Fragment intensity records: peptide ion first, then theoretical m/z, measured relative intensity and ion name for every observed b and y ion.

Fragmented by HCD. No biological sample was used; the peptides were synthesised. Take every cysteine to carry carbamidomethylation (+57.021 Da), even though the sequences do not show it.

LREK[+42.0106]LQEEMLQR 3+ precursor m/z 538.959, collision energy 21
[805.387, 1.00] y6
[405.745, 0.88] b6^2
[676.345, 0.84] y5
[547.302, 0.81] y4
[682.425, 0.68] b5
[470.267, 0.66] b7^2
[534.788, 0.62] b8^2
[416.262, 0.61] y3
[569.341, 0.55] b4
[341.716, 0.34] b5^2
[810.483, 0.33] b6
[303.178, 0.29] y2
[467.227, 0.27] y7^2
[600.308, 0.24] b9^2
[933.446, 0.24] y7
[175.119, 0.23] y1
[285.174, 0.20] b4^2
[939.526, 0.15] b7
[1068.568, 0.14] b8
[274.155, 0.12] y4^2
[403.197, 0.11] y6^2
[656.850, 0.09] b10^2
[720.879, 0.09] b11^2
[523.769, 0.07] y8^2
[338.676, 0.06] y5^2
[270.192, 0.05] b2
[399.235, 0.04] b3
[1199.609, 0.04] b9
[208.634, 0.03] y3^2
[751.393, 0.02] y11^2

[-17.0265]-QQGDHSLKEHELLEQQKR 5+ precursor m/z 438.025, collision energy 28
[401.233, 1.00] y6^2
[457.775, 0.88] y7^2
[240.098, 0.77] b2
[522.296, 0.64] y8^2
[543.262, 0.61] b14^3
[546.637, 0.61] y13^3
[572.263, 0.41] b10^2
[344.690, 0.39] y5^2
[431.272, 0.39] y3
[688.374, 0.38] y5
[559.331, 0.35] y4
[303.214, 0.32] y2
[394.219, 0.32] y9^3
[479.932, 0.32] y11^3
[590.825, 0.31] y9^2
[175.119, 0.27] y1
[517.626, 0.26] y12^3
[280.169, 0.19] y4^2
[655.347, 0.16] y10^2
[801.458, 0.16] y6
[437.233, 0.15] y10^3
[636.784, 0.14] b11^2
[592.323, 0.11] y14^3
[719.394, 0.10] y11^2
[424.858, 0.09] b11^3
[297.119, 0.08] b3
[381.844, 0.08] b10^3
[267.824, 0.06] y6^3
[500.248, 0.06] b13^3
[693.326, 0.06] b12^2
[914.542, 0.06] y7

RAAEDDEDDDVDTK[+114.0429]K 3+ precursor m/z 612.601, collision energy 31
[605.325, 1.00] y4
[658.279, 0.71] b6
[1132.402, 0.47] b10
[787.322, 0.42] b7
[704.394, 0.34] y5
[543.252, 0.31] b5
[490.298, 0.26] y3
[428.225, 0.24] b4
[819.421, 0.23] y6
[902.349, 0.22] b8
[934.448, 0.19] y7
[1017.376, 0.13] b9
[1049.475, 0.13] y8
[389.251, 0.12] y2
[299.183, 0.11] b3
[566.705, 0.08] b10^2
[525.241, 0.07] y8^2
[147.113, 0.06] y1
[394.164, 0.06] b7^2
[451.678, 0.06] b8^2
[509.191, 0.06] b9^2
[352.701, 0.05] y5^2
[228.146, 0.04] b2
[329.643, 0.03] b6^2
[410.214, 0.03] y6^2
[467.727, 0.03] y7^2
[769.310, 0.03] y12^2
[589.762, 0.02] y9^2
[245.653, 0.01] y3^2
[272.130, 0.01] b5^2
[1178.517, 0.01] y9
[1231.471, 0.01] b11
[1346.498, 0.01] b12

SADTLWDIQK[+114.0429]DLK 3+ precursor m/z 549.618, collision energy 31
[973.531, 1.00] y7
[159.076, 0.98] b2
[745.420, 0.85] y5
[617.362, 0.60] y4
[1159.611, 0.57] y8
[260.197, 0.55] y2
[580.309, 0.54] y8^2
[858.504, 0.47] y6
[147.113, 0.33] y1
[274.103, 0.29] b3
[375.151, 0.24] b4
[744.888, 0.23] y11^2
[488.235, 0.22] b5
[636.851, 0.22] y9^2
[375.224, 0.20] y3
[789.341, 0.13] b7
[429.756, 0.12] y6^2
[674.314, 0.06] b6
[687.375, 0.06] y10^2
[373.214, 0.05] y5^2
[780.407, 0.05] y12^2
[1272.695, 0.04] y9
[487.269, 0.03] y7^2
[902.425, 0.02] b8

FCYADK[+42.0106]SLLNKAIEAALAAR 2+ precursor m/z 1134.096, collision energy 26
[805.983, 1.00] y15^2
[1127.653, 0.79] y11
[980.547, 0.78] y18^2
[885.515, 0.69] y9
[1440.853, 0.55] y14
[1240.737, 0.52] y12
[899.015, 0.48] y17^2
[1353.821, 0.40] y13
[701.394, 0.39] y7
[572.352, 0.32] y6
[1013.610, 0.29] y10
[863.497, 0.17] y16^2
[308.106, 0.16] b2
[1453.714, 0.15] b12
[657.234, 0.11] b5
[1027.455, 0.11] b8
[471.170, 0.09] b3
[814.478, 0.09] y8
[175.119, 0.07] y1

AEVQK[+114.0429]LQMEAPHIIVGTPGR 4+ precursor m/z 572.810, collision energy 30
[689.369, 1.00] y13^2
[201.087, 0.95] b2
[699.415, 0.94] y7
[586.331, 0.63] y6
[753.398, 0.55] y14^2
[523.809, 0.54] y10^2
[487.262, 0.52] y5
[623.849, 0.38] y12^2
[559.327, 0.35] y11^2
[809.940, 0.32] y15^2
[696.718, 0.30] y18^3
[812.499, 0.30] y8
[329.193, 0.26] y3
[300.155, 0.24] b3
[175.119, 0.22] y1
[670.352, 0.22] b5
[783.436, 0.22] b6
[1046.611, 0.21] y10
[475.283, 0.20] y9^2
[738.867, 0.18] b12^2
[428.214, 0.16] b4
[705.374, 0.16] b19^3
[931.009, 0.13] y16^2
[621.009, 0.12] y16^3
[430.241, 0.08] y4

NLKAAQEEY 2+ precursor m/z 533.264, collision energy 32
[182.081, 1.00] y1
[755.405, 0.34] b7
[838.394, 0.25] y7
[626.362, 0.23] b6
[884.447, 0.20] b8
[427.266, 0.16] b4
[498.303, 0.16] b5
[228.134, 0.14] b2
[356.229, 0.05] b3
[313.685, 0.04] b6^2
[378.206, 0.04] b7^2
[440.166, 0.03] y3
[311.124, 0.02] y2